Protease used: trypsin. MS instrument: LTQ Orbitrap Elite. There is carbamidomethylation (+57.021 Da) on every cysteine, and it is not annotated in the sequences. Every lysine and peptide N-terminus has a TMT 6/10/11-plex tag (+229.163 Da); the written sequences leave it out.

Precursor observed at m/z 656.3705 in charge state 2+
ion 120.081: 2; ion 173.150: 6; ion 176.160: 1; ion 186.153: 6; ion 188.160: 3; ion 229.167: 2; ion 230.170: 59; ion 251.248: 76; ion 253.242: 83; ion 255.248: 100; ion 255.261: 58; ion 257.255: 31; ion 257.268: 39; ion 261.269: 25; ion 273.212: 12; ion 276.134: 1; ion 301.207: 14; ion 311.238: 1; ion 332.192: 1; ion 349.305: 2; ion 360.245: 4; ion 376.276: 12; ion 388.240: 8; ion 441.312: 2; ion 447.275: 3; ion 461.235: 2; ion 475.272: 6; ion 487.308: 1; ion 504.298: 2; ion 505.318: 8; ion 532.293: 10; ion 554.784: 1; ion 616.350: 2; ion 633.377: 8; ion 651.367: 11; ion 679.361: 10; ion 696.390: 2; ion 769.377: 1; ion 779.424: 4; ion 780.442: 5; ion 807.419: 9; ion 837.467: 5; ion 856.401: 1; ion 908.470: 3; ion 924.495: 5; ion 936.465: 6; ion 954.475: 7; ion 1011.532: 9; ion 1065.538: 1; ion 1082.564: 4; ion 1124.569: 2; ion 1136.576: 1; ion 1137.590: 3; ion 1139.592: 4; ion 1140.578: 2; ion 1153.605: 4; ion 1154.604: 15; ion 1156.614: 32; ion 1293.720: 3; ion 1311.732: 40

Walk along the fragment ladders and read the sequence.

For the precursor at m/z 656.3705 in charge state 2+, the neutral mass is 1310.726 Da.

y series, read from the C-terminus, beginning at water plus a proton (19.018):
y1 376.276: +357.258 = K(+229.16)
y2 505.318: +129.042 = E
y3 633.377: +128.059 = Q
y4 780.442: +147.065 = F
y5 837.467: +57.025 = G
y6 924.495: +87.028 = S
y7 1011.532: +87.037 = S
The last y ion falls 300.20 short of MH+, which corresponds to A with the terminal +229.16

b series, read from the N-terminus, starting from a proton (1.007):
b1 301.207: +300.200 = A with the terminal +229.16
b2 388.240: +87.033 = S
b3 475.272: +87.032 = S
b4 532.293: +57.021 = G
b5 679.361: +147.068 = F
b6 807.419: +128.058 = Q
b7 936.465: +129.046 = E
Spacing between the final b ion and MH+ minus water: 357.26 = K(+229.16)

The peptide comes out as ASSGFQEK, calculated mass 1310.724 Da.

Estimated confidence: almost certain
Assigned peaks: 120.081: imm(F) | 230.170: cleaved tag | 273.212: a1 | 301.207: b1 | 360.245: a2 | 376.276: y1 | 388.240: b2 | 447.275: a3 | 475.272: b3 | 487.308: y2-H2O | 504.298: a4 | 505.318: y2 | 532.293: b4 | 616.350: y3-NH3 | 633.377: y3 | 651.367: a5 | 679.361: b5 | 779.424: a6 | 780.442: y4 | 807.419: b6 | 837.467: y5 | 908.470: a7 | 924.495: y6 | 936.465: b7 | 1011.532: y7 | 1311.732: precursor